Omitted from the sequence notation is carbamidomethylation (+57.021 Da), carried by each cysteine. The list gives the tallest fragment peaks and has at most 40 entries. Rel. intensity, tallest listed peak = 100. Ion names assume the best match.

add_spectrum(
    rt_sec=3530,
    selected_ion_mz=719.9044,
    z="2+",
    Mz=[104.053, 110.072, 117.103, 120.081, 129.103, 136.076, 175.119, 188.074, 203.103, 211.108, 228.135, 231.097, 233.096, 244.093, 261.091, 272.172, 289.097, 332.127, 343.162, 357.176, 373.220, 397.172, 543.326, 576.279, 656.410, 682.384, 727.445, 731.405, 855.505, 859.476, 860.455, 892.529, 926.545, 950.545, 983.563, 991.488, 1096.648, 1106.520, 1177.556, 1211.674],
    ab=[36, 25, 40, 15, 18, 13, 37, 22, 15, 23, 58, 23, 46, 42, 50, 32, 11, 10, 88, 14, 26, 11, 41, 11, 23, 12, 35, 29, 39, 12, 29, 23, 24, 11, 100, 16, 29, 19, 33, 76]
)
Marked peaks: y1 175.12, b2-NH3 211.11, b2 228.14, internal QD 244.09, y2 272.17, b3 343.16, internal QDL 357.18, y3 373.22, y5 543.33, y6 656.41, y7 727.45, y8 855.51, y9 926.55, y10 983.56, y11 1096.65, y12 1211.67
Plausible peptides: {"VQDLGAQALGLTPR": "99%"}
Mods: none
Theoretical neutral mass: 1437.7940 Da
Error: +0.2 ppm
Bonds covered: 11 of 13
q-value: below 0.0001
Source protein: NAD-dependent epimerase/dehydratase domain-containing protein (MXAN_1531, Q1DC40)
Order taken from the database: V1-Q2, G10-L11

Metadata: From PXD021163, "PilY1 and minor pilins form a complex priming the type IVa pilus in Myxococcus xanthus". Sample: Myxococcus xanthus DK 1622. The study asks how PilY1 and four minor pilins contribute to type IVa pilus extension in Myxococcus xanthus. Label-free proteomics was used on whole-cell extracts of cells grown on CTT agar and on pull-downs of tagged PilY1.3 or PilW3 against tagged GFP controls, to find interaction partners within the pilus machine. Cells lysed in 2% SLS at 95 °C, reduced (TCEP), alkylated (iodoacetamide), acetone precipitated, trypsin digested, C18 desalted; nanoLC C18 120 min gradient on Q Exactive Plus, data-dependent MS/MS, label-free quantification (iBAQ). Conditions of this sample: strain: DK1622 derivative. Digestion was done with trypsin.